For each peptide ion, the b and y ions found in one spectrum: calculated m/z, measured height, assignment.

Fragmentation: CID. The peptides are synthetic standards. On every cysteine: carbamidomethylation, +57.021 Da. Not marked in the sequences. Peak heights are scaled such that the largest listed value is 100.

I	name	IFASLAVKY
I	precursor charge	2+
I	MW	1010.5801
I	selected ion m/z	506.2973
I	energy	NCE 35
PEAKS
182.08   21 = y1
240.64   1 = y4^2+
261.16   35 = b2
297.19   1 = y5^2+
310.18   31 = y2
332.20   9 = b3
340.70   1 = y6^2+
376.22   1 = y7^2+
409.24   9 = y3
415.76   17 = b8^2+
419.23   5 = b4
449.76   2 = y8^2+
480.28   20 = y4
532.31   8 = b5
593.37   7 = y5
603.35   8 = b6
680.40   20 = y6
702.42   42 = b7
751.43   100 = y7
830.51   42 = b8
898.50   10 = y8

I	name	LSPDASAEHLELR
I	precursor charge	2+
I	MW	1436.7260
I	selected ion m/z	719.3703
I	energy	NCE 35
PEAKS
288.20   7 = y2
298.18   1 = b3
413.20   2 = b4
417.25   3 = y3
434.24   1 = y7^2+
477.75   1 = y8^2+
484.24   2 = b5
511.25   1 = b10^2+
513.27   8 = y9^2+
530.33   5 = y4
570.79   1 = y10^2+
571.27   3 = b6
575.77   1 = b11^2+
619.31   100 = y11^2+
632.31   1 = b12^2+
642.31   1 = b7
662.83   8 = y12^2+
667.39   11 = y5
771.35   2 = b8
796.43   7 = y6
867.47   7 = y7
908.41   3 = b9
954.50   14 = y8
1021.49   3 = b10
1025.54   11 = y9
1140.56   2 = y10
1150.54   8 = b11
1237.62   3 = y11
1263.62   2 = b12
1324.65   1 = y12

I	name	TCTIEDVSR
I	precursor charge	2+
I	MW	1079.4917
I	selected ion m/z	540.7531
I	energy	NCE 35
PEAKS
175.12   1 = y1
262.09   40 = b2
262.15   40 = y2
303.15   1 = y5^2+
359.69   1 = y6^2+
361.22   7 = y3
363.13   9 = b3
410.21   1 = y7^2+
476.22   17 = b4
476.25   17 = y4
490.23   6 = y8^2+
605.26   38 = b5
605.29   38 = y5
718.37   26 = y6
720.29   3 = b6
819.36   100 = b7
819.42   100 = y7
906.39   1 = b8
979.45   1 = y8

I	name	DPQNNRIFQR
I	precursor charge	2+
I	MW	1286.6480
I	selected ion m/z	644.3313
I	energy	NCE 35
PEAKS
213.09   1 = b2
303.18   1 = y2
341.15   1 = b3
360.22   1 = y5^2+
417.24   1 = y6^2+
419.71   1 = b7^2+
450.25   1 = y3
455.19   1 = b4
474.26   1 = y7^2+
493.25   1 = b8^2+
538.29   1 = y8^2+
557.28   1 = b9^2+
563.33   1 = y4
586.82   100 = y9^2+
719.43   1 = y5
725.33   1 = b6
833.47   1 = y6
838.42   1 = b7
947.52   1 = y7
985.48   1 = b8
1113.54   1 = b9

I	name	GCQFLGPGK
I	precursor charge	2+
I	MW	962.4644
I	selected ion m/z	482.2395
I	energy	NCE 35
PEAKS
147.11   2 = y1
204.13   2 = y2
218.06   32 = b2
236.15   1 = y5^2+
301.19   23 = y3
346.12   12 = b3
358.21   90 = y4
373.71   7 = y7^2+
453.73   8 = y8^2+
471.29   29 = y5
493.19   15 = b4
606.27   50 = b5
618.36   53 = y6
663.29   16 = b6
746.42   100 = y7
760.34   2 = b7
817.37   6 = b8

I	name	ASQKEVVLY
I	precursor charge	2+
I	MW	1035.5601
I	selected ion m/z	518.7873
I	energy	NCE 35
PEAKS
159.08   1 = b2
182.08   31 = y1
287.14   1 = b3
295.17   40 = y2
322.17   1 = b6^2+
371.71   5 = b7^2+
394.23   11 = y3
415.23   3 = b4
428.25   56 = b8^2+
439.75   8 = y7^2+
483.27   2 = y8^2+
493.30   2 = y4
544.27   2 = b5
622.34   2 = y5
643.34   20 = b6
742.41   71 = b7
750.44   5 = y6
855.49   100 = b8
878.50   3 = y7
965.53   1 = y8

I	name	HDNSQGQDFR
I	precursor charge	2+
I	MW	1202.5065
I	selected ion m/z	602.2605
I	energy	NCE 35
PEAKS
175.12   3 = y1
253.09   14 = b2
322.19   95 = y2
367.14   3 = b3
384.16   1 = b7^2+
419.20   1 = y7^2+
437.21   3 = y3
441.67   1 = b8^2+
454.17   3 = b4
515.20   5 = b9^2+
565.27   4 = y4
582.23   11 = b5
622.29   11 = y5
639.25   1 = b6
750.35   6 = y6
767.31   3 = b7
837.38   12 = y7
882.33   100 = b8
951.43   33 = y8
1029.40   9 = b9
1066.45   18 = y9

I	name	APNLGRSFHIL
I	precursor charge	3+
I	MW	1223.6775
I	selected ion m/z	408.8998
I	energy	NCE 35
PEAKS
132.10   4 = y1
169.10   6 = b2
245.19   6 = y2
265.16   1 = y4^2+
283.14   1 = b3
305.18   1 = b6^2+
382.24   2 = y3
386.73   5 = y6^2+
396.22   4 = b4
415.24   5 = y7^2+
471.78   10 = y8^2+
490.76   50 = b9^2+
528.80   100 = y9^2+
529.31   100 = y4
547.30   28 = b10^2+
609.35   1 = b6
616.35   1 = y5
772.45   1 = y6
829.47   1 = y7
843.45   1 = b8
942.55   1 = y8
980.51   1 = b9

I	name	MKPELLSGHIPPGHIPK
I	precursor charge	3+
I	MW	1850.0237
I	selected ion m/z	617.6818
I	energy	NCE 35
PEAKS
179.10   1 = b3^2+
179.13   1 = y3^2+
244.17   2 = y2
260.14   4 = b2
276.17   1 = y5^2+
300.16   1 = b5^2+
357.20   1 = b3
357.25   1 = y3
373.22   6 = y7^2+
400.22   1 = b7^2+
429.76   1 = y8^2+
486.24   1 = b4
494.31   1 = y4
497.26   6 = b9^2+
498.29   1 = y9^2+
551.33   1 = y5
553.80   15 = b10^2+
570.32   1 = y11^2+
599.32   5 = b5
602.33   3 = b11^2+
626.86   1 = y12^2+
648.38   2 = y6
679.37   1 = b13^2+
683.40   2 = y13^2+
712.41   1 = b6
745.44   19 = y7
747.90   3 = b14^2+
747.92   3 = y14^2+
796.45   100 = y15^2+
799.44   1 = b7
804.44   5 = b15^2+
852.97   1 = b16^2+
856.46   1 = b8
858.52   1 = y8
860.50   2 = y16^2+
993.52   1 = b9
995.58   1 = y9
1052.60   1 = y10
1106.60   4 = b10
1139.63   1 = y11
1203.66   1 = b11
1252.72   1 = y12